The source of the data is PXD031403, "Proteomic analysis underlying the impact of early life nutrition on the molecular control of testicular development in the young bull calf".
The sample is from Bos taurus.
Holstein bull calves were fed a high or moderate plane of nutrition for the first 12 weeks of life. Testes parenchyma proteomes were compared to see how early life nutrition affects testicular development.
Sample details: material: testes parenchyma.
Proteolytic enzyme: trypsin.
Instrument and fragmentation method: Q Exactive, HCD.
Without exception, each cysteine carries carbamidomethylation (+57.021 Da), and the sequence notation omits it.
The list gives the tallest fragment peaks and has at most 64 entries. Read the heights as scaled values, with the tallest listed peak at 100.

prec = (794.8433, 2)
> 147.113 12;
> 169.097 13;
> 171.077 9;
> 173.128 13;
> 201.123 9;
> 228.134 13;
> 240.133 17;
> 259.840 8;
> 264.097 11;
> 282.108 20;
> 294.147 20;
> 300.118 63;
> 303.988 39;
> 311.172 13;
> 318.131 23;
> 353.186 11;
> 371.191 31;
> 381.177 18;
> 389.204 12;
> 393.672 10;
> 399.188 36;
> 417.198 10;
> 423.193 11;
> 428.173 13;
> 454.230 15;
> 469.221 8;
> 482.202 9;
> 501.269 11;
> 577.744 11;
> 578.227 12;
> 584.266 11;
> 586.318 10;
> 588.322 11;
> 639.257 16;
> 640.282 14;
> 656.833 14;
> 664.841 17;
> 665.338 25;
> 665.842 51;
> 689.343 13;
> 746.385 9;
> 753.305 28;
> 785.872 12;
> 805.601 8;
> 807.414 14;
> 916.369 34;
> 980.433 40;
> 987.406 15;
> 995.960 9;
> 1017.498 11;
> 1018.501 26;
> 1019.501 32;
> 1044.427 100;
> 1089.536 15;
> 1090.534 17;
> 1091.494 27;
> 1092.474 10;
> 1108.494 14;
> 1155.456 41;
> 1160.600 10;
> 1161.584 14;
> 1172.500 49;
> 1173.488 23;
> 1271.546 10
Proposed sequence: ESTVQGAYNSEEM[Oxidation]K
ID confidence: 0.99
Other contenders: none
Mods: oxidation on M13
Formula: C64H101N17O28S
Theoretical neutral mass: 1587.6723 Da
Mass error: -0.1 ppm
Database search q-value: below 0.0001
Source protein: General transcription factor IIE subunit 1 (GTF2E1, A6QLI8)
Species: Bos taurus
Order taken from the database: E1-T3, S10-E11
Annotated peaks: 1044.427: y9, 300.118: b3-18, 1172.500: y10, 1155.456: y10-17, 980.433: y9-64, 399.188: b4-18, 916.369: y7, 753.305: y6, 318.131: b3, 294.147: y2, 639.257: y5, 987.406: y8, 1108.494: y10-64, 228.134: internal VQ, 173.128: internal TV-28, 147.113: y1, 578.227: y10-17^2, 389.204: a4, 584.266: b6-18, 423.193: y3, 577.744: y10-18^2, 1271.546: y11, 417.198: b4, 201.123: internal TV